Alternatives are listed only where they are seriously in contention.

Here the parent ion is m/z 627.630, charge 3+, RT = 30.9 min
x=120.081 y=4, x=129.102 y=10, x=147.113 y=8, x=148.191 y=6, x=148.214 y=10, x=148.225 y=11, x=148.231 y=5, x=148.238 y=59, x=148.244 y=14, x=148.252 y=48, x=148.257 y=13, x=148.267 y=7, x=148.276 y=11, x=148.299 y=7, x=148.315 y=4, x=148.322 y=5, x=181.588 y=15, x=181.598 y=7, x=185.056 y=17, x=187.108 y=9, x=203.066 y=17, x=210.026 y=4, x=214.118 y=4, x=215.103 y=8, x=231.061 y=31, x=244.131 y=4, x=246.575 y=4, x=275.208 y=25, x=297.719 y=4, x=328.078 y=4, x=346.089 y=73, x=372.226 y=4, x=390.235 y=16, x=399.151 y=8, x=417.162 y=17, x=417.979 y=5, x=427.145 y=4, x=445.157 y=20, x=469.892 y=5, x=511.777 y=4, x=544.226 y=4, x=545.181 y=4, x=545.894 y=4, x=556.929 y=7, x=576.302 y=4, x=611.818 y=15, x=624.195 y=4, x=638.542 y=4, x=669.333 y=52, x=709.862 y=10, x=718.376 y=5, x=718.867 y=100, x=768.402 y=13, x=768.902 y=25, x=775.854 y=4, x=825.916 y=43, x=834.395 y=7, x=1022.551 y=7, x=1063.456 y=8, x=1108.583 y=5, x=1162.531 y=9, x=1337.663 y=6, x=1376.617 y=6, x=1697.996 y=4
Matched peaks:
147.113	y1
275.208	y2
390.235	y3
1022.551	y8
511.777	y8^2
576.302	y9^2
611.818	y10^2
1337.663	y11
669.333	y11^2
718.867	y12^2
768.402	y13^2
825.916	y14^2
231.061	b2
346.089	b3
445.157	b4
544.226	b5
129.102	y1-H2O
372.226	y3-H2O
187.108	y3-NH3^2
709.862	y12-H2O^2
328.078	b3-H2O
427.145	b4-H2O
203.066	a2
417.162	a4
215.103	internal DV
244.131	internal KD
120.081	immonium F
Likeliest peptide: DDDVVDAEFEEVKDKK
Posterior probability: 99%
Other contenders: none
Elemental formula: C80H125N19O33
Theoretical neutral mass: 1879.8687 Da
Share of listed intensity explained: 58%
Backbone bonds with an ion: 10 of 15
Observed mass: 1879.868 Da
Order not shown by the fragments: F9-K13

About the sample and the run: For digestion, trypsin was used. Run on Orbitrap Eclipse.